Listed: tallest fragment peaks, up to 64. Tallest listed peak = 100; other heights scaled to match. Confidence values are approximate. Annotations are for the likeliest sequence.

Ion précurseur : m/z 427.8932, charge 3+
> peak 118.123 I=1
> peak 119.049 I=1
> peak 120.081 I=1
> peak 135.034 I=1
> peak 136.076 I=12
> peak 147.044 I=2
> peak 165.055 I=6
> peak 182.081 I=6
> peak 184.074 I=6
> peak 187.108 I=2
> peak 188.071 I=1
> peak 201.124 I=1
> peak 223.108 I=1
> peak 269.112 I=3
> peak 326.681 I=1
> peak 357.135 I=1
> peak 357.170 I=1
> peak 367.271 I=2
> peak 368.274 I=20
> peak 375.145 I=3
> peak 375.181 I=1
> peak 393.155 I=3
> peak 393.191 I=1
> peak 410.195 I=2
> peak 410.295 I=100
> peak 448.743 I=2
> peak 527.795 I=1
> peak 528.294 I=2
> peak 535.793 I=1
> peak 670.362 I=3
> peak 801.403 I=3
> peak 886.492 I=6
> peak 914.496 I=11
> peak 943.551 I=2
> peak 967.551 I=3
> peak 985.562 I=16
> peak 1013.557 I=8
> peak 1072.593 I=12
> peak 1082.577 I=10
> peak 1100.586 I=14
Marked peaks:
a(8): 985.562
b(9): 1100.586
a(9): 1072.593
imm Y: 136.076
b(7): 914.496
b(9)-H2O: 1082.577
b(8): 1013.557
y(1): 182.081
a(7): 886.492
y(2): 269.112
b(6): 801.403
b(5): 670.362
b(7)-H2O++: 448.743
a(2): 201.124
b(5)-H2O++: 326.681
ID: EVRERMLVSY
Certainty: very high
Mods: none
Bond coverage: 5 of 9
Protein: WASH complex subunit 5 (WASHC5, Q12768)
Protein positions: 160-169
Taxon: Homo sapiens
Precursor neutral mass: 1280.658 Da
Residues whose order the peaks leave open: E1-R5

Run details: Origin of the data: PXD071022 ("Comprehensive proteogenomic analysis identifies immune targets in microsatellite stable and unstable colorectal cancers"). The sample derives from Homo sapiens. Sample conditions: material: primary tumor tissue (large intestine); clinical group: colorectal adenocarcinoma; extract: HLA class I peptides (W6/32 immunoprecipitation). Peptides analyzed as is, no protease digest. MS instrument: Orbitrap Ascend.